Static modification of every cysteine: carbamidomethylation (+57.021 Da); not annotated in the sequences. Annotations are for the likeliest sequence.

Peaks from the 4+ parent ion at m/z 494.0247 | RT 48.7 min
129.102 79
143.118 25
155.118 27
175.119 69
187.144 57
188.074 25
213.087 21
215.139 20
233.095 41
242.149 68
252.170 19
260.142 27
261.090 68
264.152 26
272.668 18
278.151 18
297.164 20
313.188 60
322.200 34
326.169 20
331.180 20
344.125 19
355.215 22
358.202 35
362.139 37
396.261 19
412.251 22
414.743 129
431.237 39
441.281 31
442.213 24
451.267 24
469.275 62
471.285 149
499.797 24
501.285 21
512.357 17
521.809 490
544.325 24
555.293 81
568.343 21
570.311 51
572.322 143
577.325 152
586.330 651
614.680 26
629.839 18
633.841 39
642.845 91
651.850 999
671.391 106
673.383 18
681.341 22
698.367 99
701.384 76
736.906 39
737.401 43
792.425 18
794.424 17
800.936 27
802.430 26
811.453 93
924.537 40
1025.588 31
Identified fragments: 175.119 (y(1)); 187.144 (TL-CO internal); 215.139 (TL internal); 233.095 (ME-CO internal); 242.149 (LQ internal); 260.142 (b(2)); 261.090 (ME internal); 278.151 (b(5)-NH3^2); 313.188 (LQA internal); 344.125 (MET-H2O internal); 355.215 (b(3)-H2O); 358.202 (y(5)^2); 362.139 (MET internal); 414.743 (y(6)^2); 431.237 (y(3)); 441.281 (KLQA internal); 471.285 (y(7)^2); 501.285 (b(4)); 521.809 (y(8)^2); 544.325 (a(5)); 555.293 (b(5)-NH3); 570.311 (y(4)-NH3); 572.322 (b(5)); 577.325 (y(9)-H2O^2); 586.330 (y(9)^2); 614.680 (y(15)^3); 642.845 (y(10)-H2O^2); 651.850 (y(10)^2); 671.391 (b(6)); 698.367 (y(5)-NH3); 701.384 (y(11)^2); 736.906 (y(12)^2); 737.401 (y(12)^2 13C); 792.425 (y(13)-NH3^2); 800.936 (y(13)^2); 802.430 (b(7)); 811.453 (y(6)-NH3); 924.537 (y(7)-NH3); 1025.588 (y(8)-NH3)
Candidate: MKLQAVMETLLQRQQR
Estimated confidence: very strong
Matched intensity: 86%
Neutral mass: 1972.070 Da
Residues the ladder does not order: Q12-R13

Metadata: The sample was prepared from Homo sapiens. The peptides come from proteins digested with trypsin. These are HCD spectra.